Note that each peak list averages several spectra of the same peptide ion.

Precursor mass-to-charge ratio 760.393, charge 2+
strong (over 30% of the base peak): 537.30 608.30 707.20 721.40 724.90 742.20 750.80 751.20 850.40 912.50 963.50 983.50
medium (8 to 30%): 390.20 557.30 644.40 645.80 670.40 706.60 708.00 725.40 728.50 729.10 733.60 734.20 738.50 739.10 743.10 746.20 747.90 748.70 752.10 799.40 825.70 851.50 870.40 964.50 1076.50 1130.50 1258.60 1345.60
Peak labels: 390.20 = y3; 537.30 = y4; 608.30 = y5; 721.40 = y6; 850.40 = y7; 963.50 = y8; 1076.50 = y9; 557.30 = b5; 670.40 = b6; 799.40 = b7; 912.50 = b8; 983.50 = b9; 1130.50 = b10; 1258.60 = b11; 1345.60 = b12; 751.20 = precursor-18(2+); 851.50 = y7 13C; 964.50 = y8 13C
Putative peptide: ISDQILEIAM(ox)QSR [confident, 99%]
Formula: C63H110N18O23S
Calculated monoisotopic mass: 1518.7712 Da
Bonds covered: 9 of 12
From protein: Eukaryotic translation initiation factor 4 gamma (tif471, Q10475)
Protein positions: 1027-1039

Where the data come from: Sample organism: Schizosaccharomyces pombe. Peptides were fragmented with CID. MS2 resolution: low (0.5 m/z tolerance).